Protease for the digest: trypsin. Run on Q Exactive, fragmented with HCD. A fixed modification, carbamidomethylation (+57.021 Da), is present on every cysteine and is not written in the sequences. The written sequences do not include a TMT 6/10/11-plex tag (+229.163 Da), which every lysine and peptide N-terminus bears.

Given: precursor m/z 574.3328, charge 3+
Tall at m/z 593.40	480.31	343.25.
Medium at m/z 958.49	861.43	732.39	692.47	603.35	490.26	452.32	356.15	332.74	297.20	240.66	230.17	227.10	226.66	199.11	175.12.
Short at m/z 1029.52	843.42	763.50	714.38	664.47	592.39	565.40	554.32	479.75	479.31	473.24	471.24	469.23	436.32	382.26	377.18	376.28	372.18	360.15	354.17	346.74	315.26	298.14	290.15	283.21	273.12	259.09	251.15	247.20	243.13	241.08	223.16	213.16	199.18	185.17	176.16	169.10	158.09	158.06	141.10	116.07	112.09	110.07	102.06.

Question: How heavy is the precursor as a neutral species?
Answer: Computed: 1719.977 Da. Method: (m/z − 1.00728) × 3.

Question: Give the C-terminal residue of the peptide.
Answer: R (arginine).

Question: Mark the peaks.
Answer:
- y1, 175.12
- y2, 290.15
- y3, 377.18
- y4, 490.26
- y5, 603.35
- y6, 732.39
- y7, 861.43
- y8, 958.49
- y8++, 479.75
- y9, 1029.52
- b1, 343.25
- b2, 480.31
- b2++, 240.66
- b3, 593.40
- b3++, 297.20
- b4, 692.47
- b4++, 346.74
- b5, 763.50
- b5++, 382.26
- y1-NH3, 158.09
- y2-NH3, 273.12
- y3-NH3, 360.15
- y4-NH3, 473.24
- y6-H2O, 714.38
- y7-H2O, 843.42
- a1, 315.26
- a2, 452.32
- a3, 565.40
- a4, 664.47
- int AP-CO, 141.10
- int AP, 169.10
- int LV-CO, 185.17
- int PE-CO, 199.11
- int LV, 213.16
- int HL-CO, 223.16
- int PE, 227.10
- int EE-H2O, 241.08
- int EL, 243.13
- int HL, 251.15
- int EE, 259.09
- int APE, 298.14
- int EEL-H2O, 354.17
- int PEE, 356.15
- int EEL, 372.18
- int PEEL, 469.23
- immonium E, 102.06
- immonium H, 110.07
- immonium R-NH3, 112.09
- tag ion, 230.17

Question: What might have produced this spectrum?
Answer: LHLVAPEELLSDR, probability 0.99

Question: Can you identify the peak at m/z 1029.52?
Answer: The peak at m/z 1029.52 belongs to y9, i.e. the last 9 residues (APEELLSDR), charge 1+.

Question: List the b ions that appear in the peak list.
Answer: b1, b2, b3, b4 and b5.

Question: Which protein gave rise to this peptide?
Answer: Transforming, acidic coiled-coil containing protein 2 (Tacc2, A0A140LHH8), residues 1740 to 1752.